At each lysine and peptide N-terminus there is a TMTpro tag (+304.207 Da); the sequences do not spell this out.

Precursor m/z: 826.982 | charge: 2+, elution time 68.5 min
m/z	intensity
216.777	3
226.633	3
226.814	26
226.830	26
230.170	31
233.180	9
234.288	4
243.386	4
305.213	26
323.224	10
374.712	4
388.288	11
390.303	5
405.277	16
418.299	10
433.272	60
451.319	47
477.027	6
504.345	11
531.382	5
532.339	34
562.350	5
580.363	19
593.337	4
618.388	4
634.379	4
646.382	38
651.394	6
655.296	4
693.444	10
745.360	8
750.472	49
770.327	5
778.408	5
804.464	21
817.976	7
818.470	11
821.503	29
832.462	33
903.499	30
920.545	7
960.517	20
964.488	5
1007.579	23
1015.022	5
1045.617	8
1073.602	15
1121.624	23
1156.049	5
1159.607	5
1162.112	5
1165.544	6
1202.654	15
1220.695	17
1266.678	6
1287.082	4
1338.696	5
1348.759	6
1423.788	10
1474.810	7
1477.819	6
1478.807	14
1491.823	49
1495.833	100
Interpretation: QVNWAGLEK, confident, 99%
Modified residues: only the fixed ones | Protein: Biopolymer transporter ExbD (Bd2376, Q6MKL2) | Position in protein: 95-103
Ion assignments:
ion	m/z
whole tag	305.213
a1+	405.277
b1+	433.272
y1+	451.319
a2+	504.345
b2+	532.339
y2-H2O+	562.350
y2+	580.363
a3+	618.388
b3+	646.382
y3+	693.444
y4+	750.472
a4+	804.464
prec-H2O++	817.976
prec-NH3++	818.470
y5+	821.503
b4+	832.462
b5+	903.499
b6+	960.517
y6+	1007.579
b7+	1073.602
y7+	1121.624
b8+	1202.654
y8+	1220.695

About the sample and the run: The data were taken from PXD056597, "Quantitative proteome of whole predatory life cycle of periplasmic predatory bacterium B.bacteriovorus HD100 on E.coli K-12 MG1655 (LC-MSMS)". This sample is of Bdellovibrio bacteriovorus HD100 origin. Sample conditions: strain: HD100 and K-12 MG1655; material: cell pellet; genotype: wild type; medium: Ca/HEPES buffer. The peptides come from proteins digested with trypsin. Which instrument? Orbitrap Fusion Lumos.